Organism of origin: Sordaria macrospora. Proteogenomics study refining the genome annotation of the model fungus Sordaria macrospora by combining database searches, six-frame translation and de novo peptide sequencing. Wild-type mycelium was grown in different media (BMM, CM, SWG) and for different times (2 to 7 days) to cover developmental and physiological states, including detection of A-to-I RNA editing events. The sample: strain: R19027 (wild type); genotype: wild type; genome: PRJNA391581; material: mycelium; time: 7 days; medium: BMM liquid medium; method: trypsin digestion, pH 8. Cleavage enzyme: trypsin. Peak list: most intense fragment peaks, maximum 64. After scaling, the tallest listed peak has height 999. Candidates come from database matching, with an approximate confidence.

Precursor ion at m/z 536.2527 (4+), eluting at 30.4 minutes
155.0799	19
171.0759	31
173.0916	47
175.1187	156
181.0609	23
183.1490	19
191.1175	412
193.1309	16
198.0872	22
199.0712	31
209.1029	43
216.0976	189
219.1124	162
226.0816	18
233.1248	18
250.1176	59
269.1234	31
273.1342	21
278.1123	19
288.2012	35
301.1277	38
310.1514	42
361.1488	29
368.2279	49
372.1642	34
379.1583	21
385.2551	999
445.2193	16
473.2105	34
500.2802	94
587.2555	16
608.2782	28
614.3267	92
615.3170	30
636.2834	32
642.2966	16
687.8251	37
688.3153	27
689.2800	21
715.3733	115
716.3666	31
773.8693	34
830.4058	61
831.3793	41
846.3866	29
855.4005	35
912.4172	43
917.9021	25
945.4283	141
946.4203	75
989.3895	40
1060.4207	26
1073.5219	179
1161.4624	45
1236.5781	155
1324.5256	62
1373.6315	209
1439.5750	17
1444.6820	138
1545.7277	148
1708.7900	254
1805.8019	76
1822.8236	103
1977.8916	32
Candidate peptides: {"FATNYTAHYKDDTNDPLR": 0.99}
Modifications: none; Precursor mass error: +0.1 ppm; Share of listed intensity explained: 84%; Bond coverage: 16 of 17; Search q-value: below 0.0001; Source protein: Adenosine deaminase domain-containing protein (SMACR_07113, A0A8S8ZWW9); Protein positions: 356-373; Species: Sordaria macrospora; Neutral mass: 2140.982 Da; Stretches of unproven order: F1-A2
Peak labels: [(385.2551, "y3"), (191.1175, "a2"), (1708.7900, "y14"), (1373.6315, "y11"), (216.0976, "int. TN"), (1073.5219, "y9"), (219.1124, "b2"), (175.1187, "y1"), (1236.5781, "y10"), (1545.7277, "y13"), (945.4283, "y8"), (1444.6820, "y12"), (715.3733, "y6"), (1822.8236, "y15"), (500.2802, "y4"), (614.3267, "y5"), (1805.8019, "y15-NH3"), (830.4058, "y7"), (250.1176, "int. NY-CO"), (368.2279, "y3-NH3"), (173.0916, "int. AT"), (209.1029, "int. AH"), (310.1514, "int. TAH"), (301.1277, "int. HY"), (288.2012, "y2"), (372.1642, "int. AHY"), (473.2105, "y8²⁺"), (1977.8916, "y17-NH3"), (361.1488, "int. TNY-H2O"), (846.3866, "y14-NH3²⁺"), (608.2782, "y15³⁺"), (198.0872, "int. TN-H2O"), (273.1342, "int. HY-CO"), (379.1583, "int. TNY"), (155.0799, "int. AT-H2O"), (278.1123, "int. NY"), (193.1309, "y3²⁺")]